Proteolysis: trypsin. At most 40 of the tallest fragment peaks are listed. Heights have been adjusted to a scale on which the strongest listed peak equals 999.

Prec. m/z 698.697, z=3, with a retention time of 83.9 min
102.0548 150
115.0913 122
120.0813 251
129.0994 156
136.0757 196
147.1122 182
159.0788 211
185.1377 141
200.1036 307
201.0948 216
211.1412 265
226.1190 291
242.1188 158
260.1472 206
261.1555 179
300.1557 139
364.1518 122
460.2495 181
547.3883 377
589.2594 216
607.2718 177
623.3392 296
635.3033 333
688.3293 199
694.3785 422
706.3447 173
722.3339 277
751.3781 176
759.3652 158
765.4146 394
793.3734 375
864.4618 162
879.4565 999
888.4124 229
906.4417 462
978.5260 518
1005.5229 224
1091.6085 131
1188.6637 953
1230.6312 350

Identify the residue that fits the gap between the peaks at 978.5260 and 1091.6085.
The peaks are 113.0825 apart, matching leucine or isoleucine (L/I) with residue mass 113.0841.

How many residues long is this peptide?
It has 20 residues.

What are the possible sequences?
1. SATFAEVAEPLVNAAYEAIK 99%

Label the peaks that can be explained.
879.4565: y8+; 1188.6637: y11+; 978.5260: y9+; 694.3785: y6+; 765.4146: y7+; 623.3392: y5+; 120.0813: immonium F; 888.4124: b9-H2O+; 589.2594: b6-H2O+; 159.0788: b2+; 688.3293: b7-H2O+; 136.0757: immonium Y; 147.1122: y1+; 607.2718: b6+; 706.3447: b7+; 759.3652: b8-H2O+; 102.0548: immonium E; 300.1557: AEV internal; 1091.6085: y10+; 364.1518: AYE internal

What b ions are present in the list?
b2, b6 and b7.

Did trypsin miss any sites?
No missed sites.